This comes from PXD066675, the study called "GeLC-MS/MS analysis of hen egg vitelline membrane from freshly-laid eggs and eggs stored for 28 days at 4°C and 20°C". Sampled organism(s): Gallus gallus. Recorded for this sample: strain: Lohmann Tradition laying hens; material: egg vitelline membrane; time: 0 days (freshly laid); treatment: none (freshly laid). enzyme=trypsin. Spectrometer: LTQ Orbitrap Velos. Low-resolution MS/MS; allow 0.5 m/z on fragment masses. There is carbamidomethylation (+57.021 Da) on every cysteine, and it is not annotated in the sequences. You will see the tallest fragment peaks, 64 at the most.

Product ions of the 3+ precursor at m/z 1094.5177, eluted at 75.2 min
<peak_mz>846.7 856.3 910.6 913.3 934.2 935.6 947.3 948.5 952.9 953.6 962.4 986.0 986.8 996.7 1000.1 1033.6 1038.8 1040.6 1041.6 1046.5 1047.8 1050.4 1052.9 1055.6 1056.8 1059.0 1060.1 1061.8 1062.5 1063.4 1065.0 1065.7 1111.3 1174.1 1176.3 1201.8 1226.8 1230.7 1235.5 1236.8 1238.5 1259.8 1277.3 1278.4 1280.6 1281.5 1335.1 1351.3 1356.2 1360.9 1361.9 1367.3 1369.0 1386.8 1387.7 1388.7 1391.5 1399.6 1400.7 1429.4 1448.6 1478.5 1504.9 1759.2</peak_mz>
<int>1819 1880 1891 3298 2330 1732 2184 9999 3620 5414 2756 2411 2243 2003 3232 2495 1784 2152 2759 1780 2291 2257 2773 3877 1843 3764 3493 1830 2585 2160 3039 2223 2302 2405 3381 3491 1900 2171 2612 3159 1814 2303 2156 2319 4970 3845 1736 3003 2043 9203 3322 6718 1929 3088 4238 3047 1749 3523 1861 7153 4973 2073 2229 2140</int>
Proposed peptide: YYVHCTTEGYIHGENAGSCFATVLYLKK
Chance of being right: 90%
Modified residues: only the fixed ones; Calculated mass: 3280.5322 Da; Precursor error: -0.3 ppm; Backbone bonds with an ion: 9 of 27; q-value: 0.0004; Stretches of unproven order: H4-C5, T6-G9, Y10-I11, H12-E14, G17-F20, A21-K28
Fragment annotation: 856.3 b14²⁺, 913.3 b15²⁺, 935.6 y8, 952.9 y25³⁺, 986.0 y26³⁺, 1065.7 y9-NH3, 1111.3 b9, 1174.1 b20²⁺, 1280.6 y23²⁺, 1386.8 y12, 1387.7 b11, 1388.7 b11+i, 1478.5 y26²⁺